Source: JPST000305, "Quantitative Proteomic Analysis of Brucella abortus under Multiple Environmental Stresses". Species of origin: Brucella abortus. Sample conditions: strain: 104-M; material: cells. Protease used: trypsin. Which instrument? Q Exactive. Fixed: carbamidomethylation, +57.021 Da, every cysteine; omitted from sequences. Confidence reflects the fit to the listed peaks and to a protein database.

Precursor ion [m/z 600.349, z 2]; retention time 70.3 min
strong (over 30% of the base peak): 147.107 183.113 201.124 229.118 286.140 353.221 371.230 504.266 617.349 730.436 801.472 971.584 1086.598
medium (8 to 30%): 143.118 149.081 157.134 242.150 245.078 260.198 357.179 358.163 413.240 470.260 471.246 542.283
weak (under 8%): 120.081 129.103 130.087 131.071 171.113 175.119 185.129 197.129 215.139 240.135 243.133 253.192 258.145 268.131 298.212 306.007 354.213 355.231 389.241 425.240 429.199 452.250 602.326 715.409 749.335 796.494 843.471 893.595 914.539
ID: LDGLALLDEIK (0.99)
Calculated mass: 1198.6809 Da | Explained intensity: 78% | Backbone bonds with an ion: 9 of 10 | Protein match: NtrX, nitrogen regulation protein NtrX (ntrX, Q57D23) | Species: Brucella abortus | Order taken from the database: I10-K11
Peak labels:
* 129.103 = y1-H2O
* 130.087 = y1-NH3
* 143.118 = internal-GL-CO
* 157.134 = internal-LA-CO
* 171.113 = internal-GL
* 185.129 = internal-LA
* 201.124 = a2
* 215.139 = internal-EI-CO
* 229.118 = b2
* 242.150 = internal-GLA
* 243.133 = internal-EI
* 245.078 = internal-DE
* 258.145 = a3
* 260.198 = y2
* 268.131 = b3-H2O
* 286.140 = b3
* 298.212 = internal-LAL
* 355.231 = internal-GLAL
* 357.179 = internal-DGLA
* 358.163 = internal-LDE
* 371.230 = y3-H2O
* 389.241 = y3
* 413.240 = internal-ALLD
* 452.250 = b5-H2O
* 470.260 = b5
* 471.246 = internal-LLDE
* 504.266 = y4
* 617.349 = y5
* 730.436 = y6
* 801.472 = y7
* 914.539 = y8
* 971.584 = y9
* 1086.598 = y10